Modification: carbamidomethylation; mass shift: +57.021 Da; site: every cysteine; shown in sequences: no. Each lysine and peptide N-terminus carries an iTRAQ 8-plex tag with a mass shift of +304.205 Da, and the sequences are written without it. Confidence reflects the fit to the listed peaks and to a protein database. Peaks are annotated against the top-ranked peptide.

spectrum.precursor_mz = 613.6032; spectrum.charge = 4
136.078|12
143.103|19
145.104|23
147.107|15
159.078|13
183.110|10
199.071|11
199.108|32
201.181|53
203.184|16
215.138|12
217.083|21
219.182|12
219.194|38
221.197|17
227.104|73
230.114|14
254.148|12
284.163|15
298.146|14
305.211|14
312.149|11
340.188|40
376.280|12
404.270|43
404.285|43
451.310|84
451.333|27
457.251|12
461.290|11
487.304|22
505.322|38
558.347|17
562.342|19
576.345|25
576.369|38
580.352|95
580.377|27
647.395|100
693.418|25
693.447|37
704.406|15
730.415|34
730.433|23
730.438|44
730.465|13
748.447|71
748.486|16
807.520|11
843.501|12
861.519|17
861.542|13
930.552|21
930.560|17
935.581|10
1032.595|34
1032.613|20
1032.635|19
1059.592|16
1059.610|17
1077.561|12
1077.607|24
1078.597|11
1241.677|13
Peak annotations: 647.395 b4; 580.352 y2; 451.310 y1; 227.104 int. PE; 748.447 b5; 730.438 b5-18; 404.285 b1; 340.188 int. PEL; 505.322 b2; 576.369 b3; 693.447 y3; 199.108 int. PE-28; 1077.607 b8; 217.083 int. SE; 562.342 y2-18; 1032.635 y6; 558.347 b3-18; 930.560 b7-18; 1059.592 b8-18; 230.114 int. SAA; 305.211 cleaved tag; 159.078 int. SA; 861.542 b6; 376.280 a1; 215.138 int. TL; 843.501 y13-18(2+); 199.071 int. SE-18; 935.581 y5
Peptide call: VTAATLSELSAAPELLEK
Conf.: high
Formula: C95[13C]14H187N25[15N]2O35
Matched intensity: 57%
Bond coverage: 12 of 17
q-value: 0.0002
Observed mass: 2450.384 Da
Stretches of unproven order: S7-E8, L9-A12, E14-L15

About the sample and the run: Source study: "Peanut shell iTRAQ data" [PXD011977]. Sample: Arachis hypogaea. Conditions of this sample: run type: fraction series; material: shell; extract: high-pH reversed-phase peptide fraction; itraq channels: mixed treatment conditions. The enzyme used for digestion was trypsin. What were the spectra measured on? TripleTOF 5600.